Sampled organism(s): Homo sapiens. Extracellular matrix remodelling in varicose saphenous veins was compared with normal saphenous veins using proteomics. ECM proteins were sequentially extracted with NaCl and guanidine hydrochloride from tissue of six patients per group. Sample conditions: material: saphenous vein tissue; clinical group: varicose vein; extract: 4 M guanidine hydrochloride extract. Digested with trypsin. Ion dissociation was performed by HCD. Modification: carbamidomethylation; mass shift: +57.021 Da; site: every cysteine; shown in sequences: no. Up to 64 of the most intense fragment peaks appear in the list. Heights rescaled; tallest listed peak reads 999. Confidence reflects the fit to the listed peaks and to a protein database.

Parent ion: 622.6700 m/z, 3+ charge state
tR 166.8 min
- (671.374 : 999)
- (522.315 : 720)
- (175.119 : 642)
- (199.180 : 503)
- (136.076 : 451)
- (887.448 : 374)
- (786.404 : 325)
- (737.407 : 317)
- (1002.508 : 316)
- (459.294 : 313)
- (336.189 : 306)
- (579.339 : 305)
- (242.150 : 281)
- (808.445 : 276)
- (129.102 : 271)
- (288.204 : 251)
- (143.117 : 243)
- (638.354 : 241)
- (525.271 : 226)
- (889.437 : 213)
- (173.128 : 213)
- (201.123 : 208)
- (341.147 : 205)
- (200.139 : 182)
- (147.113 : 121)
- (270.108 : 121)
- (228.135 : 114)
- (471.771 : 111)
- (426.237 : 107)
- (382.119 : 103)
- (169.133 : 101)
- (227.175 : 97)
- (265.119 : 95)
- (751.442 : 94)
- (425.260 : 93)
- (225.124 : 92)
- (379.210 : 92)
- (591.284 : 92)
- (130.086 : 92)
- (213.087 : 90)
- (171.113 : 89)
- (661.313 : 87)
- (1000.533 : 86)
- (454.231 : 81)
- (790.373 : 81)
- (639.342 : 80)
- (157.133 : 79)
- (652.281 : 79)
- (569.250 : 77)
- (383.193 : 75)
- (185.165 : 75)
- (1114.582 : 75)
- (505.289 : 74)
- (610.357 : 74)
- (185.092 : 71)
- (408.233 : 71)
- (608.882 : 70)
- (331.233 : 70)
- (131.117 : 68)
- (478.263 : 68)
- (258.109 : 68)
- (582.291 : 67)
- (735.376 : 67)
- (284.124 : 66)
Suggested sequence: LLGPDAAINLTDPDGALAK as its M+1 isotope - 85%; else other - 15%
Cleavages seen: 10 of 18 | Protein: Dynactin subunit 2 (DCTN2, Q13561) | Protein positions: 157-175 | Precursor neutral mass: 1864.988 Da (M+1 peak)
Fragment ions: 671.374: y7, 199.180: a2, 887.448: y9, 786.404: y8, 459.294: y5, 336.189: y7(2+), 242.150: GAL internal, 129.102: y1-H2O, 638.354: b7, 525.271: PDGALA internal, 201.123: y2-NH3, 341.147: GPDA internal, 200.139: y2-H2O, 147.113: y1, 270.108: GPD internal, 227.175: b2, 751.442: b8, 130.086: y1-NH3, 1000.533: y10, 454.231: PDGAL internal, 383.193: LGPD internal, 1114.582: y11, 610.357: a7, 331.233: y3, 478.263: b5-H2O, 258.109: DAA internal, 582.291: PDAAIN internal, 284.124: PDA internal